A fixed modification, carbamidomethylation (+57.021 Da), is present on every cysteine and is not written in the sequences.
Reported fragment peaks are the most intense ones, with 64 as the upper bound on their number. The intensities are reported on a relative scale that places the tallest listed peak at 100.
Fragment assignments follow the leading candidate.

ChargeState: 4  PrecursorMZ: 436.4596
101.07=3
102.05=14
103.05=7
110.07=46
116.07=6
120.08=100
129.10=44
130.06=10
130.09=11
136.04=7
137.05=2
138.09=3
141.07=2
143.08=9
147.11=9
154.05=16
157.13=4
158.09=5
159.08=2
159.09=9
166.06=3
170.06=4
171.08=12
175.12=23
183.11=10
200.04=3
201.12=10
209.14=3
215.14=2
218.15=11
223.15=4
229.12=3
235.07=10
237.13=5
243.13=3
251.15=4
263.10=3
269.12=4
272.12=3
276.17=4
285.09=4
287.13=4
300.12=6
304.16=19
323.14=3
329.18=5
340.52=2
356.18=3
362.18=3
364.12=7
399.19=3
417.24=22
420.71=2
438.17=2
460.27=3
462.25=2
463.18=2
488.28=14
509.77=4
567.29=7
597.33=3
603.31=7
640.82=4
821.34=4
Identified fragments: y1 147.11; y2 218.15; y4 460.27; y5 597.33; y9 2+ 509.77; y10 2+ 567.29; y11 2+ 640.82; b2 235.07; b3 364.12; b4 463.18; y1-H2O 129.10; y1-NH3 130.09; y2-NH3 201.12; y3-H2O 329.18; b2-CH4SO 171.08; b3-CH4SO 300.12; b4-CH4SO 399.19; internal HV-CO 209.14; internal LE-CO 215.14; internal HL-CO 223.15; internal EV 229.12; internal HV 237.13; internal LE 243.13; internal HL 251.15; internal FD 263.10; internal GQH 323.14; internal DGQH 438.17; Q immonium 101.07; E immonium 102.05; H immonium 110.07; F immonium 120.08
Best candidate: SM[Oxidation]EVFDGQHVHLEAK
P(correct): 99%
PTMs: oxidation on M2
Molecular formula: C75H115N21O25S
Error: -0.0 ppm
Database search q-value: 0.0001
Source protein: Prion-like-, putative (Bma-ketn-1, A0A4E9FQM8)
Protein's organism: Brugia malayi

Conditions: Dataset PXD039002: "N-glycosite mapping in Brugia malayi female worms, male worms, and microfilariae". Organism of origin: Brugia malayi. Sample details: material: whole worms; time: adult male; treatment: PNGase F deglycosylation in 18O water; extract: total tryptic peptides (no enrichment). The proteins had been digested by trypsin. MS instrument: Q Exactive.